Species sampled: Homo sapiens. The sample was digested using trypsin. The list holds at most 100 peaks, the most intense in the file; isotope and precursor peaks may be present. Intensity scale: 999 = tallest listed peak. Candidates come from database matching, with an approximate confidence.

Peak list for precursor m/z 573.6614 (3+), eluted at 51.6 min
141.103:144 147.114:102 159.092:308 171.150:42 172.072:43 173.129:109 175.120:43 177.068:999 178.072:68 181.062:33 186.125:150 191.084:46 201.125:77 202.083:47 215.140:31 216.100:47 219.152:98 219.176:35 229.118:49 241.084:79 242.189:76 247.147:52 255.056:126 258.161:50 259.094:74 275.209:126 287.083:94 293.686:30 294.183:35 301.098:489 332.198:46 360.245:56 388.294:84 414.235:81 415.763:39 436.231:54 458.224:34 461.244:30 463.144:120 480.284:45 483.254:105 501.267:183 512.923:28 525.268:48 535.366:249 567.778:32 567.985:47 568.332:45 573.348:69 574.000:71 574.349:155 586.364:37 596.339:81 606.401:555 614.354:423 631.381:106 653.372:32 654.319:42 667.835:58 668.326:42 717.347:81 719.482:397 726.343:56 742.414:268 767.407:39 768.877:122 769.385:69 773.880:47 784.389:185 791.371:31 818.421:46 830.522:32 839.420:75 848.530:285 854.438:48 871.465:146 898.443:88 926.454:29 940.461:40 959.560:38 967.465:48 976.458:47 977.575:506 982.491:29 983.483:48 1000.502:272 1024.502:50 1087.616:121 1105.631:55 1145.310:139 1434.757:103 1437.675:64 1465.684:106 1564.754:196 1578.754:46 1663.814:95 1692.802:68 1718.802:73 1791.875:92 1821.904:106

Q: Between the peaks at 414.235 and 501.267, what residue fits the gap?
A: A residue mass of 87.032, that of serine (S), matches the observed gap of 87.032.

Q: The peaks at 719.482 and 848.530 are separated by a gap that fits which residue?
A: A difference of 129.048 is observed; it matches glutamate (E), residue mass 129.043.

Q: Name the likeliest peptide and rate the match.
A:
1. (cam)-KVESLQEEIAFLKK (85%)
2. K(cam)VESLQEEIAFLKK (5%)
The peaks do not settle the modification site.

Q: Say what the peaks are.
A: y1 at 147.114, internal-SL-CO at 173.129, b1 at 186.125, internal-SL at 201.125, internal-VE at 229.118, internal-EE-H2O at 241.084, internal-LK at 242.189, internal-EE at 259.094, y2 at 275.209, internal-IAF at 332.198, y6 2+ at 360.245, y3 at 388.294, b3 at 414.235, y7-H2O 2+ at 415.763, b7 2+ at 436.231, internal-ESLQ at 458.224, internal-EIAF at 461.244, y8-H2O 2+ at 480.284, b4-H2O at 483.254, b4 at 501.267, y4 at 535.366, prec-NH3 3+ at 567.985, b5-H2O at 596.339, y5 at 606.401, b5 at 614.354, y11 2+ at 653.372, y6 at 719.482, b6 at 742.414, y7-H2O at 830.522, y7 at 848.530, b7-NH3 at 854.438, b7 at 871.465, y8-H2O at 959.560, y8 at 977.575, b8-H2O at 982.491, b8-NH3 at 983.483, b8 at 1000.502, y9-H2O at 1087.616, y9 at 1105.631

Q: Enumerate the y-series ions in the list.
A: y1, y2, y3, y4, y5, y6, y7, y8, y9 and y11.

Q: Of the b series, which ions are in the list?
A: b1, b3, b4, b5, b6, b7 and b8.